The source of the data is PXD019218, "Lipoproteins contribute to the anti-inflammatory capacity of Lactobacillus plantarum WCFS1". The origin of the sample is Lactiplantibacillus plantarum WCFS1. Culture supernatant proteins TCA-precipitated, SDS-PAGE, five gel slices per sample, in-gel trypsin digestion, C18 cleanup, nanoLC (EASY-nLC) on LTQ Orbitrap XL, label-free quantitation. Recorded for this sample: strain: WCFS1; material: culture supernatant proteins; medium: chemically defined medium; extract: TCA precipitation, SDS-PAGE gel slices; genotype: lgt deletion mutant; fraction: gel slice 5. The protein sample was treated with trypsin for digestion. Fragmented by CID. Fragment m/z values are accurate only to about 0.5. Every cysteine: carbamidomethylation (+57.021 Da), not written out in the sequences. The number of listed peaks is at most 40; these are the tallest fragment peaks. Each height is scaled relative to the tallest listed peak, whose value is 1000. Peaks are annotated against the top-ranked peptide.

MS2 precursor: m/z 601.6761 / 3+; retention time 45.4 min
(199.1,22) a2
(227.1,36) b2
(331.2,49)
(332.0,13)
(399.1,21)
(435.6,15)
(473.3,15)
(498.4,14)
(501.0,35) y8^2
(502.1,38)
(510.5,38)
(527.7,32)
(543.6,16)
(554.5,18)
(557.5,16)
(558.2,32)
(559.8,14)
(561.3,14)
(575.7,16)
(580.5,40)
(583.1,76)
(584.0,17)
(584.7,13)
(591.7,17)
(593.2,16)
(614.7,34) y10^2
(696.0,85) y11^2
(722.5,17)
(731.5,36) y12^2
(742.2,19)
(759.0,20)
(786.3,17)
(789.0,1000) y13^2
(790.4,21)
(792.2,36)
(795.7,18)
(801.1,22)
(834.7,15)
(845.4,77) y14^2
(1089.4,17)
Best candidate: ILDAYLNEVRQDLLK (0.99)
Modified residues: none
Calculated mass: 1801.9938 Da
Matched intensity: 64%
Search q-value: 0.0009
From protein: Transpeptidase-transglycosylase (Penicillin binding protein 1A) (pbp1A, F9UPA5)
Protein's organism: Lactiplantibacillus plantarum
Neutral mass: 1802.006 Da